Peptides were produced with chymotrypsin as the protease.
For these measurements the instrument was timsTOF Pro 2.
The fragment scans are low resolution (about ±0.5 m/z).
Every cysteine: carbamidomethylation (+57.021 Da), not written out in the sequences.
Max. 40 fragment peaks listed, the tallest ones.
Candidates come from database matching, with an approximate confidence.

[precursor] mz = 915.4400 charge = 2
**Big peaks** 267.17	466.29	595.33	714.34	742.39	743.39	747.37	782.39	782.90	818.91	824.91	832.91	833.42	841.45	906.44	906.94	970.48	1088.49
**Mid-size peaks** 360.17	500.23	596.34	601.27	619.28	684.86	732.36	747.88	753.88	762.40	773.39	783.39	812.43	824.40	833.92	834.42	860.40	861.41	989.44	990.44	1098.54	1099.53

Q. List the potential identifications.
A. SATEETLQEVFEKATF
Confidence: 99%

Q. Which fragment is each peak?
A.
* 267.17 = y2
* 466.29 = y4
* 500.23 = b5-H2O
* 595.33 = y5
* 601.27 = b6-H2O
* 619.28 = b6
* 714.34 = b7-H2O
* 732.36 = b7
* 742.39 = y6
* 782.39 = b14++
* 824.40 = y7-NH3
* 832.91 = b15++
* 841.45 = y7
* 860.40 = b8
* 906.44 = prec-H2O++
* 970.48 = y8
* 989.44 = b9
* 1088.49 = b10
* 1098.54 = y9

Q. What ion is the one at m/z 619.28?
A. The ion observed at m/z 619.28 is b6. It represents the first 6 residues (SATEET), charge 1+.

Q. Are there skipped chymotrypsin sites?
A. Missed after L7 and F11; count 2.